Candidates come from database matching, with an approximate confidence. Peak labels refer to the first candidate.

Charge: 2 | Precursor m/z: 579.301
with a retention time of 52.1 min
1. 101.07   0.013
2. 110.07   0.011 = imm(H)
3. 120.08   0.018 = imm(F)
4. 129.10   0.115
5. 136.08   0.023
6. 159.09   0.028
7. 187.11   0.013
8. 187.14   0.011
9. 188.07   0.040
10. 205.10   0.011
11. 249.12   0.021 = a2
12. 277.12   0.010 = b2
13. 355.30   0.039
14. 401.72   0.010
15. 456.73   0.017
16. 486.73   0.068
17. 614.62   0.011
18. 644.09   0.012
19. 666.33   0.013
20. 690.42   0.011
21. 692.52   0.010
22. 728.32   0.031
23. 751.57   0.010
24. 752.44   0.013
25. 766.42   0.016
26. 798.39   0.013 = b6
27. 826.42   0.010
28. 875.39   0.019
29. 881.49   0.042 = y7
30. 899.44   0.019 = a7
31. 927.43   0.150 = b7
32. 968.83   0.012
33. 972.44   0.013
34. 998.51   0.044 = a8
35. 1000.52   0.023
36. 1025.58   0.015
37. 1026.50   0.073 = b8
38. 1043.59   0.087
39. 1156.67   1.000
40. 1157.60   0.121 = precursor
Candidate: FELDRHEVI
Estimated probability: 0.95
Next best: n/a
Modified residues: none; Chemical formula: C52H80N14O16; Matched intensity: 24%; Backbone bonds with an ion: 4 of 8; From protein: 3'-5' exoribonuclease HELZ2 (HELZ2, Q9BYK8); Residues: 2576-2584; Order not fixed by the main ion series: F1-E2, L3-H6

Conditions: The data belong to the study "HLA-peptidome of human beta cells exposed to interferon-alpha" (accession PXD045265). Sample from Homo sapiens. Sample conditions: strain: ECN90 beta-cell line; material: pancreatic beta cells; treatment: interferon-alpha; fraction: even HPLC fractions pool. The analysis was done without digesting the sample with a protease. Note that the instrument was Q Exactive HF.